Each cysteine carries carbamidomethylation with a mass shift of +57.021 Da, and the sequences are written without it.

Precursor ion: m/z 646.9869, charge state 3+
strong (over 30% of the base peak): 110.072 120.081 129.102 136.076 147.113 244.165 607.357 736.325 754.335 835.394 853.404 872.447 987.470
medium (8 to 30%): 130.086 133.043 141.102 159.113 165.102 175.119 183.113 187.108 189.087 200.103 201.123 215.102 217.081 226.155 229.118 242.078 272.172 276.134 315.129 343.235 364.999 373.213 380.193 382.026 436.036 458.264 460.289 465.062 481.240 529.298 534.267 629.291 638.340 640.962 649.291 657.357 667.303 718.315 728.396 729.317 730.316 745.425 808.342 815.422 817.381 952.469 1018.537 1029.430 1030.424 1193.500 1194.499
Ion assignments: 147.113 y1 | 244.165 y2 | 343.235 y3 | 458.264 y4 | 529.298 y5 | 657.357 y6 | 728.396 y7 | 815.422 y8 | 872.447 y9 | 987.470 y10 | 380.193 b3 | 481.240 b4 | 667.303 b6 | 754.335 b7 | 853.404 b8 | 952.469 b9 | 129.102 y1-H2O | 130.086 y1-NH3 | 226.155 y2-H2O | 534.267 b5-H2O | 649.291 b6-H2O | 736.325 b7-H2O | 835.394 b8-H2O | 159.113 int. SV-CO | 187.108 int. SV | 200.103 int. AQ | 215.102 int. VN(+0.98) | 315.129 int. QAD | 110.072 immonium H
Likeliest peptide: ELHTADSVVN(+0.98)GSAQADVPK
Estimated probability: 99%
Competing matches: none found
Modified residues: deamidation on N10 | Molecular formula: C81H131N23O32 | Calculated monoisotopic mass: 1937.9330 Da | Precursor mass error: +3.0 ppm | Share of listed intensity explained: 59% | Bonds covered: 15 of 18 | Protein's organism: Homo sapiens

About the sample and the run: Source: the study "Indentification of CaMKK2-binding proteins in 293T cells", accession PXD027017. The sample was obtained from Homo sapiens. Affinity pull-down of Flag-tagged CaMKK2 from 293T cells under cystine starvation to identify CaMKK2-binding proteins. Flag-CaMKK2 immunoprecipitate is compared with an empty vector Flag control. Proteins were subjected to digestion with trypsin. Spectra were acquired by HCD fragmentation; the instrument was Q Exactive.